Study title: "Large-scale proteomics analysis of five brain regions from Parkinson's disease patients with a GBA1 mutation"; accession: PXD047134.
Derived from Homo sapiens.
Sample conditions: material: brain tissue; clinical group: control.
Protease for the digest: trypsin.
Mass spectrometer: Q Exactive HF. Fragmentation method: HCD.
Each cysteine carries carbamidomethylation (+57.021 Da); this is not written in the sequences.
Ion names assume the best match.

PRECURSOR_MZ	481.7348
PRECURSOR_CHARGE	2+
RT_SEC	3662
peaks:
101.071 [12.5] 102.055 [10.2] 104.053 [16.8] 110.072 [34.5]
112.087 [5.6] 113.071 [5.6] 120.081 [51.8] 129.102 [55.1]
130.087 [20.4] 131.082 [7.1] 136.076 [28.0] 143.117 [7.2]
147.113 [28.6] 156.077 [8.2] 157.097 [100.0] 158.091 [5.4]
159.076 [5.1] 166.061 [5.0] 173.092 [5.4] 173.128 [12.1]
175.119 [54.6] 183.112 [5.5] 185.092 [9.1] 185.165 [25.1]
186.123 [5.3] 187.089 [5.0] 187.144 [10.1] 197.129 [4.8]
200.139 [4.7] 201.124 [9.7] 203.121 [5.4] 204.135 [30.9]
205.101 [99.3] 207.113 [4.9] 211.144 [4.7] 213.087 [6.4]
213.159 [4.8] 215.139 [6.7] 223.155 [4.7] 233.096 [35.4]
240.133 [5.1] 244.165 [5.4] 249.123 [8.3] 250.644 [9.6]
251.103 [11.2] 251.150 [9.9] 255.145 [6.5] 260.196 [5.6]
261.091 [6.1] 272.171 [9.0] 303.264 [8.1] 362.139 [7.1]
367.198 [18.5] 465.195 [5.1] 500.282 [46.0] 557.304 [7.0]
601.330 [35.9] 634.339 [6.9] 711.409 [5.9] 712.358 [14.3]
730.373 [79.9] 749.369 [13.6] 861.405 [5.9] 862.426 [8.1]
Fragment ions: 205.10 = a2 | 730.37 = y6 | 175.12 = y1 | 500.28 = y4 | 601.33 = y5 | 233.10 = b2 | 104.05 = immonium M | 712.36 = y6-H2O | 102.06 = immonium E | 250.64 = y4++ | 362.14 = b3 | 861.41 = y7 | 112.09 = immonium R-NH3 | 158.09 = y1-NH3
Putative peptide: TMETPLDR (very high, 99%)
Modified residues: none
Elemental formula: C39H67N11O15S
Error: +1.2 ppm
Intensity explained: 39%
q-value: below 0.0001
Organism: Homo sapiens
Measured neutral mass: 961.455 Da
Order not shown by the fragments: P5-D7